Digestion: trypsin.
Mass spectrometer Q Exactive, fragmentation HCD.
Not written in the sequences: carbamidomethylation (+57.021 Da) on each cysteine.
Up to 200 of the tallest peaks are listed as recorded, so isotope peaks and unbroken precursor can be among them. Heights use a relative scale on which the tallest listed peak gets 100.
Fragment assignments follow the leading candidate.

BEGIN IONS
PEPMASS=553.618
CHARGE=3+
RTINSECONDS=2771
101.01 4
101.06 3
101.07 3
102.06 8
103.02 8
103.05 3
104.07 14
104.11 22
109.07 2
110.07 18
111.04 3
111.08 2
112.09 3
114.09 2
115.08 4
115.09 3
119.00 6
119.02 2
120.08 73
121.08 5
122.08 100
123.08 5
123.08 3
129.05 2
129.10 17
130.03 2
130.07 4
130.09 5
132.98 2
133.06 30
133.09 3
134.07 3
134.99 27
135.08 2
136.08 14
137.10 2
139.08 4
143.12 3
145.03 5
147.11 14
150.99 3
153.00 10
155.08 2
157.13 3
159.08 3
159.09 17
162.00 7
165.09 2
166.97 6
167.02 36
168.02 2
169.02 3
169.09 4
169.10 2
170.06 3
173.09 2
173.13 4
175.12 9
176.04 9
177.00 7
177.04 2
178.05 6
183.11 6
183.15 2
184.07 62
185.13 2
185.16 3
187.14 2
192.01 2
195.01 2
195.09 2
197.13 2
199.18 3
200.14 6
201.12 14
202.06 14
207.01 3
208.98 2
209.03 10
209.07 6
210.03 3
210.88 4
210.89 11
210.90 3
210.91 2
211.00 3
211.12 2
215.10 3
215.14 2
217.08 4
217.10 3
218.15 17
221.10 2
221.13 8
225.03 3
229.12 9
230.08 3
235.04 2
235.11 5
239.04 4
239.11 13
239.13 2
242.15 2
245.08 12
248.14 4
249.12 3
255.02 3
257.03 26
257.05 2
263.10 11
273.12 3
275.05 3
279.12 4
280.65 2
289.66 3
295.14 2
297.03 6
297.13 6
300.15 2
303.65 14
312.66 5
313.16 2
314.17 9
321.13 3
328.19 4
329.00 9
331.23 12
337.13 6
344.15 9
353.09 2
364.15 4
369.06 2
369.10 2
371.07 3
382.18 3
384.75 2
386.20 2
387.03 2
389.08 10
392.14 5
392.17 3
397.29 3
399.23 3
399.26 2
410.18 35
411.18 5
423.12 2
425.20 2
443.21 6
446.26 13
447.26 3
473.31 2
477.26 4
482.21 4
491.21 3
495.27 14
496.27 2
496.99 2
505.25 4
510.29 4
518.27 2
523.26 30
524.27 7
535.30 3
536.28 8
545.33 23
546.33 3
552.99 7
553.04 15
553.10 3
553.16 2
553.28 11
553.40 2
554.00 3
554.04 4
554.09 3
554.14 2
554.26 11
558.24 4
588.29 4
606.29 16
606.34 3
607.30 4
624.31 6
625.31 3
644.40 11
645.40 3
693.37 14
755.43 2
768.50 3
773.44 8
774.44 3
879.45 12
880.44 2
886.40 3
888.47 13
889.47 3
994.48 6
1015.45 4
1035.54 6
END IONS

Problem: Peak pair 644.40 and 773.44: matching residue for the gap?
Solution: The separation is 129.04, consistent with glutamate (E) at residue mass 129.04.

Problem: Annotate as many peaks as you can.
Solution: [(102.06, "Imm-E"), (110.07, "Imm-H"), (120.08, "Imm-F"), (121.08, "Imm-F M+1"), (129.10, "y1-H2O+"), (130.09, "y1-NH3+"), (147.11, "y1+"), (200.14, "y2-H2O+"), (201.12, "y2-NH3+"), (211.12, "a2+"), (218.15, "y2+"), (221.10, "b2-H2O+"), (239.11, "b2+"), (273.12, "int TGN"), (300.15, "int DIA"), (303.65, "b6-H2O++"), (312.66, "b6++"), (313.16, "b6++ M+1"), (314.17, "int VVD"), (328.19, "int EVV"), (331.23, "y3+"), (344.15, "int DEV"), (364.15, "int TFD"), (382.18, "a4+"), (386.20, "int TGNI"), (392.14, "int FDE"), (392.17, "b4-H2O+"), (399.23, "int VDIA"), (410.18, "b4+"), (411.18, "b4+ M+1"), (443.21, "int DEVV"), (446.26, "y4+"), (447.26, "y4+ M+1"), (491.21, "int FDEV"), (495.27, "a5+"), (496.27, "a5+ M+1"), (505.25, "b5-H2O+"), (518.27, "y9++"), (523.26, "b5+"), (524.27, "b5+ M+1"), (545.33, "y5+"), (546.33, "y5+ M+1"), (624.31, "b6+"), (625.31, "b6+ M+1"), (644.40, "y6+"), (645.40, "y6+ M+1"), (755.43, "y7-H2O+"), (773.44, "y7+"), (774.44, "y7+ M+1"), (886.40, "b8+"), (888.47, "y8+"), (889.47, "y8+ M+1"), (1015.45, "b9+"), (1035.54, "y9+")]

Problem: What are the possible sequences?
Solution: HTGNITFDEVVDIAK - confident, 99%

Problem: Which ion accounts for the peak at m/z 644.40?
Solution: m/z 644.40 = y6+; the last 6 residues (VVDIAK), charge 1+.

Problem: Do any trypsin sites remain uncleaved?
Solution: The peptide contains none.